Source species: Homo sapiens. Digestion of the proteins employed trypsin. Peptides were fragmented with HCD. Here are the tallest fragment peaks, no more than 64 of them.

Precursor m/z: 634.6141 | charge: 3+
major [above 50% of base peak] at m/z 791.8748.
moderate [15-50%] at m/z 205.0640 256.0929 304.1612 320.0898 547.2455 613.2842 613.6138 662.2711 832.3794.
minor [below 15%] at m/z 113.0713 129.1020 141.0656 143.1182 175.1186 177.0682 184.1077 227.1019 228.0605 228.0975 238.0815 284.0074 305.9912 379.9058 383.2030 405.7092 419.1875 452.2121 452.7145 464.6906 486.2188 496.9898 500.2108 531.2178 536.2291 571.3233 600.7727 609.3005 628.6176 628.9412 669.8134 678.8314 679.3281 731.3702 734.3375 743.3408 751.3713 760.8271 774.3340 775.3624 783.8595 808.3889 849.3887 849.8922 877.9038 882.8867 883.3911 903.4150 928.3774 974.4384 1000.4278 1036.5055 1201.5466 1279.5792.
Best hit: M[+15.9949]GDPERPEAAGLDQDER
Confidence: confident
Elemental formula: C75H120N24O32S
Mass error: -0.9 ppm
Organism: Homo sapiens
Observed mass: 1900.820 Da
Order not shown by the fragments: P7-E8
Peak identities:
141.0656: b2-CH4SO+
175.1186: y1+
177.0682: a2+
205.0640: b2+
227.1019: int. PE
256.0929: b3-CH4SO+
304.1612: y2+
320.0898: b3+
383.2030: int. PER
419.1875: y3+
452.2121: y8++
452.7145: y8++ isotope
464.6906: b8++
500.2108: b9++
547.2455: y4+
600.7727: y11++
609.3005: int. PERPE
613.2842: precursor-CH4SO+++
613.6138: precursor-CH4SO+++ isotope
628.6176: precursor-H2O+++
628.9412: precursor-NH3+++
662.2711: y5+
669.8134: y12-H2O++
678.8314: y12++
679.3281: y12++ isotope
734.3375: y13-H2O++
743.3408: y13++
775.3624: y6+
791.8748: y14++
832.3794: y7+
849.3887: y15++
849.8922: y15++ isotope
877.9038: y16++
903.4150: y8+
928.3774: b8+
974.4384: y9+